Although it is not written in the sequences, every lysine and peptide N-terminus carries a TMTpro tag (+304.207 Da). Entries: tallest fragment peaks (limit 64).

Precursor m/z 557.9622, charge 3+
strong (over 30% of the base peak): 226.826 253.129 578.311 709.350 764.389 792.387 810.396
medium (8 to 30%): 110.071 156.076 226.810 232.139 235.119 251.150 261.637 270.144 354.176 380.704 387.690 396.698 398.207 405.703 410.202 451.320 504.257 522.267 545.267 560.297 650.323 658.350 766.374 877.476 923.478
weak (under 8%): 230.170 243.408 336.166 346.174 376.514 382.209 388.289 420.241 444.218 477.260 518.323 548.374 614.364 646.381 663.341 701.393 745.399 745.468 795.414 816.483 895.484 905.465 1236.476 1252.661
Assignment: DGTMTLVGAPATPH, probability 99%
Formula: C66[13C]7H119N17[15N]2O23S | Monoisotopic mass: 1670.8622 Da | Precursor mass error: +1.5 ppm | Intensity explained: 48% | Backbone bonds with an ion: 11 of 13 | Termini: one end was not made by the enzyme | Residues the ladder does not order: G8-A9, P10-A11
Ions assigned:
110.07 → immonium H
156.08 → y1
235.12 → y2-H2O
253.13 → y2
261.64 → y5 2+
270.14 → int(PAT)
336.17 → y3-H2O
354.18 → y3
420.24 → b1
477.26 → b2
504.26 → y5-H2O
522.27 → y5
560.30 → b3-H2O
578.31 → b3
650.32 → y7
709.35 → b4
792.39 → b5-H2O
810.40 → b5
895.48 → a6
905.47 → b6-H2O
923.48 → b6

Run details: Digestion protease: trypsin. Measurements were performed with Orbitrap Fusion Lumos as the instrument.